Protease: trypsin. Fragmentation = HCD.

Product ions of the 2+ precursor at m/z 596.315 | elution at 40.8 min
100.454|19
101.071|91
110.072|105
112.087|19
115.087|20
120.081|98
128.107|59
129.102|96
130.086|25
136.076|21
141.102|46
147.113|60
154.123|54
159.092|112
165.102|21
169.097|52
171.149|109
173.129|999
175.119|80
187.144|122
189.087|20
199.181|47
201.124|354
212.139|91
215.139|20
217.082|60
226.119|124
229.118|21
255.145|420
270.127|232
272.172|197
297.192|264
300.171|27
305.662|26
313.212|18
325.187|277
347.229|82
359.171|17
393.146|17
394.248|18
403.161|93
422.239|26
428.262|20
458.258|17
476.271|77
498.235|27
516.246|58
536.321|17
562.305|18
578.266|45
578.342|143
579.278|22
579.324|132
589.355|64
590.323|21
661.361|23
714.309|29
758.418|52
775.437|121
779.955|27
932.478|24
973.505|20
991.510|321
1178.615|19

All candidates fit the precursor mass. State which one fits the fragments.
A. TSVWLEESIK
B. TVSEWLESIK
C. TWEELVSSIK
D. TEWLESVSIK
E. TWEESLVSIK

Answer: B
The b and y ion matches total 4 for A, 7 for B, 2 for C, 2 for D and 2 for E.

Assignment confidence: 99%
Labelled peaks: 129.10 -> y1-H2O+ | 130.09 -> y1-NH3+ | 147.11 -> y1+ | 159.09 -> immonium W | 173.13 -> a2+ | 201.12 -> b2+ | 347.23 -> y3+ | 403.16 -> internal-SEW | 458.26 -> y4-H2O+ | 476.27 -> y4+ | 516.25 -> internal-SEWL | 589.36 -> y5+ | 775.44 -> y6+ | 973.51 -> y8-H2O+ | 991.51 -> y8+